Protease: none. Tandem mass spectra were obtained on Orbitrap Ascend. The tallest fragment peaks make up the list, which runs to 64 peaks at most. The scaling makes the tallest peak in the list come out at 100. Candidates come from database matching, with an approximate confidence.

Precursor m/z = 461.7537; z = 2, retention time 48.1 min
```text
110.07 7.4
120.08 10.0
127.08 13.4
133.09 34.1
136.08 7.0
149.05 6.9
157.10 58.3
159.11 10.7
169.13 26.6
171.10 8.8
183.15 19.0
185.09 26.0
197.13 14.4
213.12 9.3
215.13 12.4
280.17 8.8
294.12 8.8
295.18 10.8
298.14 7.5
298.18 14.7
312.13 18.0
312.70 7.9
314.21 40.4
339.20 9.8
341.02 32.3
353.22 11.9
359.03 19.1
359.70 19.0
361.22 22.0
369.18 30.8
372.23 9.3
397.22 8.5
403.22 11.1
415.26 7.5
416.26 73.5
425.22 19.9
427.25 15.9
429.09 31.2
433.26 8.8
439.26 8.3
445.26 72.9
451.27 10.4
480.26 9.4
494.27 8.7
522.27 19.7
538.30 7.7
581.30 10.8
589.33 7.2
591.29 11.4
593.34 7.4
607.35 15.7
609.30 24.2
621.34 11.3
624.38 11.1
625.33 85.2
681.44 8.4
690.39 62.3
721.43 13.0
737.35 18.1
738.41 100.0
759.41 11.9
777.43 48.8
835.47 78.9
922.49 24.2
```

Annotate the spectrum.
314.21 y_3 +PVV, 451.27 y_4 +H, 538.30 y_5 +S, 625.33 y_6 +S, 738.41 y_7 +L, 835.47 y_8 +P, 185.09 b_2 +SP, 298.18 b_3 +L, 609.30 b_6 +SSH, 403.22 b_8++ +PV, 433.26 y_4-H2O, 280.17 b_3-H2O, 591.29 b_6-H2O, 157.10 a_2, 581.30 a_6, 294.12 int(SSH-H2O), 312.13 int(SSH), 425.22 int(LSSH), 522.27 int(PLSSH), 110.07 H immonium

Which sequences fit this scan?
SPLSSHPVV 99%

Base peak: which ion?
For m/z 738.41, the assignment is y_7: the last 7 residues (LSSHPVV), charge 1+.

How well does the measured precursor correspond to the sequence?
Computed m/z 461.7533, giving +0.9 ppm error.